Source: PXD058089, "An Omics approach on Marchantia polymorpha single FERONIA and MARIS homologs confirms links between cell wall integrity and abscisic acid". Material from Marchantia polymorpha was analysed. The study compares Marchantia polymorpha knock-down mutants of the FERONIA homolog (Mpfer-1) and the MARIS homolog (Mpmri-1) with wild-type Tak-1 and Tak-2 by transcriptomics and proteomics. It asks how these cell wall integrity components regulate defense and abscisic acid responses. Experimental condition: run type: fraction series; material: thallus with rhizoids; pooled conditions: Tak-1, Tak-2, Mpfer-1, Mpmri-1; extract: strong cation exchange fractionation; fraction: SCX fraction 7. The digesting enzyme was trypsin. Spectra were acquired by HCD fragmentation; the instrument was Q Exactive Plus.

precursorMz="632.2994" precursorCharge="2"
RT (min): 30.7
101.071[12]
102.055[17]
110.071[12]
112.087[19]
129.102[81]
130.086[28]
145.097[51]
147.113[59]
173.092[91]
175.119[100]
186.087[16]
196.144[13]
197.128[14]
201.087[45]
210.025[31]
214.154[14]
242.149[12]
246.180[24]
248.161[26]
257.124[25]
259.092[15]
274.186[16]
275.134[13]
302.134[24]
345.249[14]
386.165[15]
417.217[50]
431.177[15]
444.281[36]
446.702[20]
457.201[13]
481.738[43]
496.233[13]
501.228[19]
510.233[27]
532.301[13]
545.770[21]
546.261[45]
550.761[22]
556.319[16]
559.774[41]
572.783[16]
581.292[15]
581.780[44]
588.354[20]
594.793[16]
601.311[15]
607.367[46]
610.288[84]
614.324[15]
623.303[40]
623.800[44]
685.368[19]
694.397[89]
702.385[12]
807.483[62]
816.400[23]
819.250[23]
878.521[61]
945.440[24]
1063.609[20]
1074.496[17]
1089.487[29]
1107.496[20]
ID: TAEEMEEIRR
Reliability: 0.90
Chemical formula: C50H86N16O20S
Monoisotopic mass: 1262.5925 Da
Precursor error: -6.5 ppm
Explained intensity: 37%
Cleavages seen: 6 of 9
Precursor neutral mass: 1262.584 Da
Peak identities: 102.055 [imm(E)]; 112.087 [imm(R-NH3)]; 145.097 [a2]; 173.092 [b2]; 175.119 [y1]; 302.134 [b3]; 417.217 [y6++]; 431.177 [b4]; 481.738 [y7++]; 546.261 [y8++]; 556.319 [y4-NH3]; 581.780 [y9++]; 623.303 [parent-H2O++]; 623.800 [parent-H2O++ M+1]; 685.368 [y5-NH3]; 702.385 [y5]; 816.400 [y6-NH3]; 945.440 [y7-NH3]; 1074.496 [y8-NH3]; 1089.487 [b9]
Likely interfering peptide: AEGQAISPHVVR [z=2] - 201.087 [b2]; 274.186 [y2]; 386.165 [b4]; 457.201 [b5]; 607.367 [y5]; 694.397 [y6]; 807.483 [y7]; 878.521 [y8]